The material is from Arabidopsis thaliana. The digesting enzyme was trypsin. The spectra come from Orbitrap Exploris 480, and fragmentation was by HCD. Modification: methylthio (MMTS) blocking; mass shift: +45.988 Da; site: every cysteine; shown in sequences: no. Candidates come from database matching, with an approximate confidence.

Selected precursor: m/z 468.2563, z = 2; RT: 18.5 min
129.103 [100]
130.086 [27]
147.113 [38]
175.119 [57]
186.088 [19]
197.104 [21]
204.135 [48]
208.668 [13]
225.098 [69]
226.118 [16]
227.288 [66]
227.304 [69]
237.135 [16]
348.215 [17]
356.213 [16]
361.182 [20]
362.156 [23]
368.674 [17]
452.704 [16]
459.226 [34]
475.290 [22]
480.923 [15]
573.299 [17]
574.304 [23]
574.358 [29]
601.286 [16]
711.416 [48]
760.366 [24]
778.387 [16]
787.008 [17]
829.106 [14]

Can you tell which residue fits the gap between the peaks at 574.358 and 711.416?
Gap: 137.058 | Match: histidine (H) | Residue mass: 137.059

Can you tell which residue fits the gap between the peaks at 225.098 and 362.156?
Subtraction gives 137.058, which matches the residue mass of histidine (H) (137.059).

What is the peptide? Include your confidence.
SHHVASIGK 0.99

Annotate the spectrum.
129.103 y1-H2O
130.086 y1-NH3
147.113 y1
197.104 a2
204.135 y2
225.098 b2
356.213 y7^2
362.156 b3
475.290 y5
574.358 y6
601.286 b6-H2O
711.416 y7

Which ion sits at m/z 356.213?
m/z 356.213 = y7^2; the last 7 residues (HVASIGK), charge 2+.

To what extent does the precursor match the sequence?
By calculation the m/z is 468.2565, which means an error of -0.4 ppm.